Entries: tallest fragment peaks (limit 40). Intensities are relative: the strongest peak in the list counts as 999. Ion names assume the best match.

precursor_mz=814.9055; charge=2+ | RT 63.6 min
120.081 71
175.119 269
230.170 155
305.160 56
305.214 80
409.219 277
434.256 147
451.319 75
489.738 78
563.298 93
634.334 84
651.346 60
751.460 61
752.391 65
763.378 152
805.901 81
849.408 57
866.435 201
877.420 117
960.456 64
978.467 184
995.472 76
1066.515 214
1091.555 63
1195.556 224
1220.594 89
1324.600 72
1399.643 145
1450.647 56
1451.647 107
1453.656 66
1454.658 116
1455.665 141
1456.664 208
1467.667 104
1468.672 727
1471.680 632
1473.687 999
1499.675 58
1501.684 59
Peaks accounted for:
y1 +R: 175.119
y3 +SF: 409.219
y5 +LQ[+0.9840]: 651.346
y6 +T: 752.391
y7 +N: 866.435
y8 +E: 995.472
y9 +A: 1066.515
y10 +E: 1195.556
b1 +[+304.2071]-E: 434.256
b2 +E: 563.298
b3 +A: 634.334
b4 +E: 763.378
b5 +N: 877.420
b6 +T: 978.467
b7 +L: 1091.555
b8 +Q[+0.9840]: 1220.594
y2-NH3: 305.160
y7-NH3: 849.408
b6-H2O: 960.456
precursor-H2O++: 805.901
imm. F: 120.081
whole tag: 305.214
Matches:
1. [+304.2071]-EEAENTLQ[+0.9840]SFR	near certain, 99%
PTMs: a TMTpro tag on the N-terminus and deamidation on Q8
Calculated mass: 1627.8014 Da
Explained intensity: 41%
Cleavages seen: 9 of 10
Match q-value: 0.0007
Protein match: Vimentin (VIM, P08670)
Residues: 197-207
Protein's organism: Homo sapiens
Neutral mass: 1627.796 Da
Residues the ladder does not order: S9-F10

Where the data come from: Organism: Homo sapiens. Peptides were produced with trypsin as the protease. MS2 spectra: HCD, acquired on Orbitrap Exploris 480.